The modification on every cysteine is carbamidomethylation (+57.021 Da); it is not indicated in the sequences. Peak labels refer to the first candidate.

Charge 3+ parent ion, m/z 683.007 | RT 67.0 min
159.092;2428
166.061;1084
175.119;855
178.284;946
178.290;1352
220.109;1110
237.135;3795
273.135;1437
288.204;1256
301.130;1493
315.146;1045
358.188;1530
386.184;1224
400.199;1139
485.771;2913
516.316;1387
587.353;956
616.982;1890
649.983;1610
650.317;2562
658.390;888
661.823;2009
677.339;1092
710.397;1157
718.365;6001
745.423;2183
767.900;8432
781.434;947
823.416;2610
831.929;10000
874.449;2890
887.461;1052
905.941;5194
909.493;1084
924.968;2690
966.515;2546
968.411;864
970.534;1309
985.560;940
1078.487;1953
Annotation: y1 at 175.119, b2 at 237.135, b3 at 400.199, y17(3+) at 649.983, y17(3+) isotope at 650.317, y6 at 710.397, y7 at 781.434, y16(2+) at 905.941, y9 at 909.493, y10 at 966.515, b7 at 968.411
Best candidate: VHYCFFNLGGAAHEIGVR (90%)
Modifications: only the fixed ones | Monoisotopic mass: 2045.9894 Da | Share of listed intensity explained: 25% | Source protein: tRNA sulfurtransferase (thiI, Q8XE74) | Protein positions: 204-221 | Protein's organism: Escherichia coli | Measured neutral mass: 2045.999 Da | Order not fixed by the main ion series: C4-N7, G10-A11, H13-V17
Probably co-isolated: NWIDKEEYPQSAAIDLR/3 at m/z 683.34, with y2 at 288.204, b2 at 301.130, y4 at 516.316, y5 at 587.353, y6 at 658.390, y7 at 745.423, y9 at 970.534, b8 at 1078.487

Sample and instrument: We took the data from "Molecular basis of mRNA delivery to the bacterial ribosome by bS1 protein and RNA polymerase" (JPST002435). The specimen is from Escherichia coli. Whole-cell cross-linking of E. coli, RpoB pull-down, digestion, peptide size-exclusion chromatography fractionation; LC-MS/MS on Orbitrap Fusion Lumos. Experimental condition: fraction: peptide SEC fraction 10. Protease used: trypsin. Mass spectrometer: Orbitrap Fusion Lumos. Fragmentation method: HCD.